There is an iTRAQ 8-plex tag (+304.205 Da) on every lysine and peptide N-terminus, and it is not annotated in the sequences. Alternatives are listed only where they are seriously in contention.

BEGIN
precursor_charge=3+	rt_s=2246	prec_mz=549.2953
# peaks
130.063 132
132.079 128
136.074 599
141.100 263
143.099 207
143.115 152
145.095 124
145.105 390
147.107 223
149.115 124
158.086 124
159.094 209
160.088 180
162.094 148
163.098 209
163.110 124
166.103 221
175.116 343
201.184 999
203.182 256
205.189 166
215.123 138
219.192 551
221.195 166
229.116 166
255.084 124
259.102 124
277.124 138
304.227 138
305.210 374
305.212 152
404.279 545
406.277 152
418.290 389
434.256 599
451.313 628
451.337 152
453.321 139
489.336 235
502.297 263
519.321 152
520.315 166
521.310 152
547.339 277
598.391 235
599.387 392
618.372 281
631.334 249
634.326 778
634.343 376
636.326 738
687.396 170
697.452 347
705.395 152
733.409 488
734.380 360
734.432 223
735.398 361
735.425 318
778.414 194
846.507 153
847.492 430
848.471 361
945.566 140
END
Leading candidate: ELASYFEVVER
ID confidence: near certain
Modified residues: only the fixed ones
Monoisotopic mass: 1644.8666 Da
Mass error: -1.5 ppm
Matched intensity: 18%
Bond coverage: 8 of 10
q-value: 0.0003
Taxon: Thermococcus eurythermalis
Order taken from the database: V8-E10
Peaks accounted for: 136.074 (imm(Y)) | 175.116 (y1) | 305.212 (whole tag) | 434.256 (b1) | 502.297 (y4) | 547.339 (b2) | 618.372 (b3) | 631.334 (y5) | 687.396 (b4-18) | 705.395 (b4) | 778.414 (y6)

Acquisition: The sample originates from Thermococcus eurythermalis. Cells lysed in urea/thiourea/CHAPS, reduced, alkylated, acetone precipitated, trypsin digested, 8-plex iTRAQ labelled, pooled, SCX fractionated into 20 fractions; nano-LC C18 35 min gradient, TripleTOF 5600 IDA. Experimental condition: strain: A501; material: cells; medium: Thermococcales rich medium; genome: CP008887-CP008888. Peptides were produced with trypsin as the protease. Data acquired on TripleTOF 5600.